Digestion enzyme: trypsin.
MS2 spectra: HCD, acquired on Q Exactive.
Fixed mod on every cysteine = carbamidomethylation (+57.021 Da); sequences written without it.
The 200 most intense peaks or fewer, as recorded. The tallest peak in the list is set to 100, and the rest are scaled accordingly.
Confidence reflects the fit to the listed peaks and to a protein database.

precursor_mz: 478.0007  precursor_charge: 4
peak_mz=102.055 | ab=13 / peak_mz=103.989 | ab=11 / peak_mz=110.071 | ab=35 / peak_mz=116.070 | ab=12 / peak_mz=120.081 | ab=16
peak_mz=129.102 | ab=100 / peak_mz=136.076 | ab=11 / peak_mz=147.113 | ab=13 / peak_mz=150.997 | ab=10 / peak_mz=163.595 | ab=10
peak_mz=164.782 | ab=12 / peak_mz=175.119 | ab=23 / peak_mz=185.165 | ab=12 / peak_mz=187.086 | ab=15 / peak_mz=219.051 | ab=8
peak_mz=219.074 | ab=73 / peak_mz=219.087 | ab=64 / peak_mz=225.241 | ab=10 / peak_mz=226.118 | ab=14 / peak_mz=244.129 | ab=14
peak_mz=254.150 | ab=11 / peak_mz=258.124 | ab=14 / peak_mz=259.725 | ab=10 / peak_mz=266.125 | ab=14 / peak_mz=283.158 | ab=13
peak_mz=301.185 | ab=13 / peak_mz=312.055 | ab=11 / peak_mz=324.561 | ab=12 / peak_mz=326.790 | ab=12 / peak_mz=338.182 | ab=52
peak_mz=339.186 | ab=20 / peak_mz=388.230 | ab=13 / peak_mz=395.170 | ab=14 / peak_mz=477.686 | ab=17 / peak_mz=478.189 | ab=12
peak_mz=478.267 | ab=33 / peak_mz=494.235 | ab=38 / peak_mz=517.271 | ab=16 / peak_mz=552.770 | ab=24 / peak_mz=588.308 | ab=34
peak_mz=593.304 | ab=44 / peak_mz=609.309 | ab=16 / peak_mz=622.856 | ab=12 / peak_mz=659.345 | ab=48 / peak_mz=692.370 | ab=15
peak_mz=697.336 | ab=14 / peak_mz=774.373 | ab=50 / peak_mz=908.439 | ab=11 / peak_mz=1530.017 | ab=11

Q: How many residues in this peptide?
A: 18 amino acid residues.

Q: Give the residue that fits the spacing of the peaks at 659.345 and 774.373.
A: Gap of 115.028 observed, consistent with residue mass 115.027 for aspartate (D).

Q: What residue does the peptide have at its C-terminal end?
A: It is arginine (R).

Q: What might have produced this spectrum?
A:
1. VGAHEVVLSDKDAAENVR	0.99

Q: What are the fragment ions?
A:
imm. E: 102.055
imm. H: 110.071
a2: 129.102
y1: 175.119
int DK: 244.129
int GAH: 266.125
y3: 388.230
int GAHE: 395.170
b5: 494.235
y4: 517.271
y10²⁺: 552.770
y5: 588.308
b6: 593.304
y11²⁺: 609.309
y6: 659.345
b7: 692.370
y7: 774.373

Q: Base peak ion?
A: m/z: 129.102 | Ion: a2 | Description: the first 2 residues (VG), charge 1+, minus CO

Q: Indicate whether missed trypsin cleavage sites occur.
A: n = 1; after K11.